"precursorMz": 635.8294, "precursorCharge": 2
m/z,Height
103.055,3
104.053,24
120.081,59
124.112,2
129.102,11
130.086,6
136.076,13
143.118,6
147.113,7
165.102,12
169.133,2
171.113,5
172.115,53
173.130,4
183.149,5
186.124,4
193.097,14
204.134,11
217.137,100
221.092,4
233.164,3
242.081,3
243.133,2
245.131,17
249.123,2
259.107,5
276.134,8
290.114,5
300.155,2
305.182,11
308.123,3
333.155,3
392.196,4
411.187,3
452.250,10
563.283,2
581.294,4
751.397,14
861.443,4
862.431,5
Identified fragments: 217.14 a2, 120.08 F immonium, 104.05 M immonium, 245.13 b2, 751.40 y7, 305.18 y3, 129.10 y1-H2O, 204.13 y2, 452.25 y4, 276.13 FQ internal, 147.11 y1, 130.09 y1-NH3, 143.12 GL-CO internal, 171.11 GL internal, 862.43 y8-NH3, 581.29 y5, 392.20 b3, 186.12 y2-H2O, 861.44 y8-H2O, 333.16 FQG internal, 249.12 FT internal, 243.13 LE internal, 563.28 y5-H2O, 300.16 GLE internal
First choice: MIFQGLEFTGK, secure
Modified residues: none | Chemical formula: C59H91N13O16S | Monoisotopic mass: 1269.6427 Da | From protein: Valine--tRNA ligase (valS, A0A0B6APW8) | Protein positions: 496-506 | Species: Priestia megaterium | Precursor neutral mass: 1269.644 Da | Order taken from the database: M1-I2, G5-L6

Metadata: Sample species: Priestia megaterium NBRC 15308 = ATCC 14581. The proteins underwent trypsin digestion. What were the spectra measured on? Q Exactive.